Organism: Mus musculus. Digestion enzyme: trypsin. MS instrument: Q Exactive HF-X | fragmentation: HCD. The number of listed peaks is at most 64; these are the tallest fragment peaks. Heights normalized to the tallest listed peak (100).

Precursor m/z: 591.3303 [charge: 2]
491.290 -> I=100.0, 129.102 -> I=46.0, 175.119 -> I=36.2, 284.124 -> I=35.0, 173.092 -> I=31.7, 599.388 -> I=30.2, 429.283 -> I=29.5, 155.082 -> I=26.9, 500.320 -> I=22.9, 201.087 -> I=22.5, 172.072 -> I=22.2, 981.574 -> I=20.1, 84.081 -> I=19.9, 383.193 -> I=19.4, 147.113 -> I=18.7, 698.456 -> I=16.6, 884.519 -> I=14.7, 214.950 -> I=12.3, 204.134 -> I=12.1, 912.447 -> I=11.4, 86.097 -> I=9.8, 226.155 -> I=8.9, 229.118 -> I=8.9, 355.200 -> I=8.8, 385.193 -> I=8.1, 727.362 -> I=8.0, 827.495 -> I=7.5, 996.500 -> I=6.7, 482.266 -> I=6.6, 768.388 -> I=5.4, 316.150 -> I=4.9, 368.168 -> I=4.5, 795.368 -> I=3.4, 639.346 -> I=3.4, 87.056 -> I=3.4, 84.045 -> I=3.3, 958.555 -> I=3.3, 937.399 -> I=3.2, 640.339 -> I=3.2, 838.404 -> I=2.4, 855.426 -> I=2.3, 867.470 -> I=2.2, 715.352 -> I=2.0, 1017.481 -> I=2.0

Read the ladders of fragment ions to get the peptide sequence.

Precursor at m/z 591.3303 and 2+, hence neutral mass 1180.646 Da.

We read the y series from the C-terminus, starting from water plus a proton (19.018):
y1 147.113: +128.095 = K
y2 204.134: +57.021 = G
y4 429.283: +225.149 = a gap that may be K + P (this step gives no order)
y5 500.320: +71.037 = A
y6 599.388: +99.068 = V
y7 698.456: +99.068 = V
y8 827.495: +129.039 = E
y9 884.519: +57.024 = G
y10 981.574: +97.055 = P
Delta (MH+ - last y): 200.08 = a gap that may be A + E, or C + P (this step gives no order)

That gives [200.08]PGEVVA[225.149]GK; these steps do not settle the rest.

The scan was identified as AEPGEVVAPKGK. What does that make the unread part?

Gap 200.08 -> AE (200.080)
Gap 225.149 -> PK (225.148)
Its calculated mass is 1180.645 Da, and the precursor gives 1180.646.

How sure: very high
Identified fragments:
| m/z | ion |
|---|---|
| 84.05 | Imm-E-H2O |
| 84.08 | Imm-K-NH3 |
| 129.10 | y1-H2O |
| 147.11 | y1 |
| 155.08 | internal PG |
| 173.09 | a2 |
| 201.09 | b2 |
| 204.13 | y2 |
| 226.16 | internal PK |
| 229.12 | internal EV |
| 284.12 | internal EPG |
| 383.19 | internal PGEV |
| 429.28 | y4 |
| 491.29 | y10(2+) |
| 500.32 | y5 |
| 599.39 | y6 |
| 698.46 | y7 |
| 827.50 | y8 |
| 884.52 | y9 |
| 981.57 | y10 |